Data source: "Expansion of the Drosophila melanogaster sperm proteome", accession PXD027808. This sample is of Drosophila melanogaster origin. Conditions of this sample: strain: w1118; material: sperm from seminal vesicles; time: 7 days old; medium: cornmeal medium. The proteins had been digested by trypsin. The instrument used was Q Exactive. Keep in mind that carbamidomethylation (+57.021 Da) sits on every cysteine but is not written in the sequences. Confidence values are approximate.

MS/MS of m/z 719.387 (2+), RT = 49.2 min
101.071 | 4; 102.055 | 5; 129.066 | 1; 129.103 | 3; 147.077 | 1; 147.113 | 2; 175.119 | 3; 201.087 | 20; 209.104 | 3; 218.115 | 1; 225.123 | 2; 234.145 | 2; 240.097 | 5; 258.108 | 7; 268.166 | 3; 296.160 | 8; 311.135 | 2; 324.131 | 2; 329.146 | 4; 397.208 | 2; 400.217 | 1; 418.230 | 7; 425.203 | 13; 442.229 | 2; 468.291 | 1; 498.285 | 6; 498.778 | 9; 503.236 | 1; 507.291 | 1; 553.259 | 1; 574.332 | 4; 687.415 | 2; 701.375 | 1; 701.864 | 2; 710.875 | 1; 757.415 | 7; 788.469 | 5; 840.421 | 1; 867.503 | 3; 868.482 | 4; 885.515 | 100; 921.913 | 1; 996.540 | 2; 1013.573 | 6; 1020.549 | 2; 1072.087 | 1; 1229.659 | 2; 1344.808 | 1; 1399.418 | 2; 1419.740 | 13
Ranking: {"(-17.03)-QLAEQPTLRPSSK": "99%"}
Modifications: cyclisation to pyroglutamate on the N-terminus | Intensity explained: 84% | Backbone bonds with an ion: 10 of 12 | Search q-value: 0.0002 | Neutral mass: 1436.759 Da | Stretches of unproven order: Q1-L2, P10-S11
Fragment annotation:
101.07,imm. Q
102.06,imm. E
129.10,y1-H2O
147.11,y1
201.09,int(AE)
225.12,b2
234.15,y2
240.10,int(EQ-H2O)
258.11,int(EQ)
268.17,a3
296.16,b3
311.14,int(AEQ-H2O)
329.15,int(AEQ)
397.21,a4
400.22,y4-H2O
418.23,y4
425.20,b4
442.23,int(LAEQ)
468.29,int(PTLR)
498.29,y9-H2O++
498.78,y9-NH3++
507.29,y9++
553.26,b5
574.33,y5
687.42,y6
710.88,prec-NH3++
788.47,y7
867.50,y8-H2O
868.48,y8-NH3
885.52,y8
996.54,y9-NH3
1013.57,y9
1020.55,b9